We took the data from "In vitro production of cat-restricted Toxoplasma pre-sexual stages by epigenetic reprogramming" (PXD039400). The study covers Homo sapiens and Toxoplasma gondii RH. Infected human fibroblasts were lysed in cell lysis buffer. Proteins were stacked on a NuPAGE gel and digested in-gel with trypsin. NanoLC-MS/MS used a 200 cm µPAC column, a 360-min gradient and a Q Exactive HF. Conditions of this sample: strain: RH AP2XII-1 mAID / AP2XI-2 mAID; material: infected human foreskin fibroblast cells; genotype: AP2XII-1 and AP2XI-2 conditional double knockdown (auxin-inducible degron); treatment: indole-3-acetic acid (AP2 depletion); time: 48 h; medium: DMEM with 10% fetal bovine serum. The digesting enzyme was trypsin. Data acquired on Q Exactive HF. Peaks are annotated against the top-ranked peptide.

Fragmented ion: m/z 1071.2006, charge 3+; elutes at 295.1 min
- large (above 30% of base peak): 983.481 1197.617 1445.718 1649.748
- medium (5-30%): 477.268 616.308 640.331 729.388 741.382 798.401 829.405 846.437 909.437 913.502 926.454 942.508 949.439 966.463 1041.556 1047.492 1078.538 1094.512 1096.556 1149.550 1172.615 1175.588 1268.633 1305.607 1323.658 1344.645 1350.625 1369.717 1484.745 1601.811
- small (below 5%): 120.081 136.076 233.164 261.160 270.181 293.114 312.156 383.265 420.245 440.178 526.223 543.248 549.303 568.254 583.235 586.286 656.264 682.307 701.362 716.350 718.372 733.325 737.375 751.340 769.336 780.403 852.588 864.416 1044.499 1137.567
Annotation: 120.081 (Imm-F), 136.076 (Imm-Y), 233.164 (a2), 261.160 (b2), 293.114 (int(YE)), 312.156 (y6-NH3^2+), 420.245 (y4), 477.268 (y5), 640.331 (y6), 701.362 (b6-NH3), 718.372 (b6), 741.382 (y7), 780.403 (y8-H2O), 798.401 (y8), 829.405 (b8-NH3), 846.437 (b8), 909.437 (y9-NH3), 926.454 (y9), 942.508 (b9-NH3), 966.463 (y10-NH3), 983.481 (y10), 1078.538 (y11-H2O), 1096.556 (y11), 1175.588 (b11), 1197.617 (y12), 1268.633 (y13), 1369.717 (y14), 1484.745 (y15)
ID: FILENTGALTDFYEIDTATLGQGTYGSVSK
Confidence in the match: secure
Lower-ranked matches: -
Calculated monoisotopic mass: 3210.5609 Da; Share of listed intensity explained: 53%; Backbone bonds with an ion: 16 of 29; Neutral mass: 3210.580 Da; Residues the ladder does not order: F1-I2, L3-T6, G7-A8, L9-D11, F12-I15, S27-K30